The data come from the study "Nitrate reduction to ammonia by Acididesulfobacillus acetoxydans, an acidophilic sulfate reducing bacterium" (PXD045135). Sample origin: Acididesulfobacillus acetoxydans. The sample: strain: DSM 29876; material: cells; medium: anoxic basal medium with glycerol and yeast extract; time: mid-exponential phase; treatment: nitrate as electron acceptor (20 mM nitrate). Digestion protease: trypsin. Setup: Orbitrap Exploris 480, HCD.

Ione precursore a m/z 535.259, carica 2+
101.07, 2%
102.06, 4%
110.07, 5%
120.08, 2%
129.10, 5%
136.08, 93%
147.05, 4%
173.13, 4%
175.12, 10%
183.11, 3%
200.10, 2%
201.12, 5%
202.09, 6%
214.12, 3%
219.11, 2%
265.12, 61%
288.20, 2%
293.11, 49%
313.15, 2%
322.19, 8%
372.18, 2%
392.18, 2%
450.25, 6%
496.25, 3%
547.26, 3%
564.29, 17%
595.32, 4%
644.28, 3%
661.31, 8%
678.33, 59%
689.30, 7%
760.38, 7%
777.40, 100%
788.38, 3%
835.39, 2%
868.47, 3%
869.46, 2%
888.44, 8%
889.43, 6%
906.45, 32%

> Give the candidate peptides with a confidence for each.
YEVNNQFR
Confidence in the match: secure

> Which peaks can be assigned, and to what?
777.40  y6
136.08  immonium Y
265.12  a2
678.33  y5
293.11  b2
906.45  y7
564.29  y4
175.12  y1
661.31  y5-NH3
322.19  y2
888.44  y7-H2O
760.38  y6-NH3
450.25  y3
889.43  y7-NH3
102.06  immonium E
547.26  y4-NH3
214.12  internal-VN
392.18  b3
120.08  immonium F
101.07  immonium Q

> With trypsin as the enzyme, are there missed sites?
No missed sites.

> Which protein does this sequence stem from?
CTP synthase (pyrG, A0A8S0XAF1), residues 464 to 471.